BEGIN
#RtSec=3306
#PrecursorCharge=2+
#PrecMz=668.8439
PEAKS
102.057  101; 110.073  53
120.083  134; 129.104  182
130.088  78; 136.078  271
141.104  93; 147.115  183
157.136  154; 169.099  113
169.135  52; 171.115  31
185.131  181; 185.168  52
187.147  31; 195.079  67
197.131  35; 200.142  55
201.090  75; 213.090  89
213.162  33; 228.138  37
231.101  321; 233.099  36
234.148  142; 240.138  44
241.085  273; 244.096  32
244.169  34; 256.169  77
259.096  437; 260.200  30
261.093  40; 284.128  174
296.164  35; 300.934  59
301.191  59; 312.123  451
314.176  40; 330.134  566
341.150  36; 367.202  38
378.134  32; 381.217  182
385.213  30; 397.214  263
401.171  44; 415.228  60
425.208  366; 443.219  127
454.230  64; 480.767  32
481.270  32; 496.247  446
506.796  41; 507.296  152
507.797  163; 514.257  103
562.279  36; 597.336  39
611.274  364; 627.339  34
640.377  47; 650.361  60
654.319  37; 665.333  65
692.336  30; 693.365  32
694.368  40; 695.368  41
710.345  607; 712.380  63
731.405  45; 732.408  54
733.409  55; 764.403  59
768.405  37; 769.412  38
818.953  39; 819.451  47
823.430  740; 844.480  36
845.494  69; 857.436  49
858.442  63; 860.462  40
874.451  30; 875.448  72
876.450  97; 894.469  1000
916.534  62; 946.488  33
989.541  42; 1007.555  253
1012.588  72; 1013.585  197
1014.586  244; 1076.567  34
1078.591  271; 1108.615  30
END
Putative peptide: EEALALVDDFSK
How sure: 0.99
Modifications: none
Elemental formula: C59H93N13O22
Explained intensity: 66%
Bonds covered: 10 of 11
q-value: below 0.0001
Measured neutral mass: 1335.673 Da
Stretches of unproven order: none
Ion assignments:
| m/z | ion |
|---|---|
| 894.469 | y8 |
| 823.430 | y7 |
| 710.345 | y6 |
| 330.134 | b3 |
| 312.123 | b3-H2O |
| 496.247 | y4 |
| 259.096 | b2 |
| 425.208 | b4-H2O |
| 611.274 | y5 |
| 231.101 | a2 |
| 241.085 | b2-H2O |
| 1078.591 | y10 |
| 1007.555 | y9 |
| 147.115 | y1 |
| 129.104 | y1-H2O |
| 381.217 | y3 |
| 185.131 | int. AL |
| 157.136 | int. AL-CO |
| 234.148 | y2 |
| 120.083 | imm(F) |
| 443.219 | b4 |
| 514.257 | b5 |
| 102.057 | a1 |
| 876.450 | y8-H2O |
| 130.088 | y1-NH3 |
| 256.169 | int. ALA |
| 201.090 | int. EA |
| 185.168 | int. LV-CO |
| 989.541 | y9-H2O |
| 314.176 | int. EAL |
| 296.164 | int. EAL-H2O |
| 627.339 | b6 |
| 213.162 | int. LV |
| 378.134 | int. DDF |
| 692.336 | y6-H2O |
| 385.213 | int. EALA |

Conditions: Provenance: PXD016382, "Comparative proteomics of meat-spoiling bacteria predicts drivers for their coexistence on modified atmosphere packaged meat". The sample: material: bacterial cells; medium: meat simulation medium; time: exponential growth phase. The peptides come from proteins digested with trypsin. Acquired on Q Exactive HF-X with HCD.